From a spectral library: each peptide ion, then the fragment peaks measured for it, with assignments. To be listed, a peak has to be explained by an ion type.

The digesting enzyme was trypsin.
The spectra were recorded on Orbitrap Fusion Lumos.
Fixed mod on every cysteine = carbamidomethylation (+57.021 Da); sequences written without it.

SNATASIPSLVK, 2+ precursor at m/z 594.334
BEGIN PEAKS
mz[986.585] = 28 y10
mz[968.575] = 7 y10-H2O
mz[915.546] = 53 y9
mz[814.501] = 64 y8
mz[743.466] = 52 y7
mz[656.434] = 14 y6
mz[543.349] = 100 y5
mz[397.243] = 14 PSLV internal
mz[374.167] = 7 b4
mz[357.141] = 8 b4-NH3
mz[356.154] = 11 b4-H2O
mz[298.177] = 13 SIP internal
mz[280.164] = 7 SIP-H2O internal
mz[273.119] = 23 b3
mz[246.181] = 9 y2
mz[202.082] = 76 b2
mz[185.056] = 10 b2-NH3
mz[174.087] = 7 a2
mz[147.113] = 24 y1
mz[130.086] = 9 y1-NH3
mz[129.102] = 14 y1-H2O
END PEAKS
Posterior probability: 0.99